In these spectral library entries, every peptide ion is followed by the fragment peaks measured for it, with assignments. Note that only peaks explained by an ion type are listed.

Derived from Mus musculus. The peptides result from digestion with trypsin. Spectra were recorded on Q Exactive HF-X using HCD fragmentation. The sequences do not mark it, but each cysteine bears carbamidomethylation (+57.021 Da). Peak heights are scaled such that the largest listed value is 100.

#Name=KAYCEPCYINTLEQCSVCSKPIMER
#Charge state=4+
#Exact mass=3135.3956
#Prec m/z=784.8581
mz,INTENSITY,label
133.043,12,imm. C(cam)
136.076,100,imm. Y
175.119,14,y1
216.098,15,internal-NT
603.802,12,y10++
645.340,59,y5
652.276,36,b5
683.816,26,y11++
691.796,13,b11-H2O++
700.802,19,b11++
739.336,19,y12-NH3++
747.846,25,y12++
749.332,11,b6
803.365,21,y13-H2O++
812.369,72,y13++
860.473,11,y7
868.911,48,y14++
909.360,47,b7
919.435,31,y15++
967.454,23,y16-H2O++
967.948,40,y16-NH3++
976.458,69,y16++
1020.500,23,y8
1024.488,11,y17-NH3++
1072.422,62,b8
1185.506,24,b9
END
Confidence: very high

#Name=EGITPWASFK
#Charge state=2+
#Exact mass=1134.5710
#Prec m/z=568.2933
mz,INTENSITY,label
102.056,10,a1
120.081,89,imm. F
129.103,48,y1-H2O
130.087,9,y1-NH3
147.113,21,y1
169.061,9,b2-H2O
187.072,20,b2
187.144,13,internal-IT-CO
215.139,16,internal-IT
282.146,13,b3-H2O
368.195,44,y6++
381.214,15,y3
383.193,35,b4-H2O
452.251,17,y4
638.330,14,y5
735.384,100,y6
836.431,31,y7
END
Confidence: very high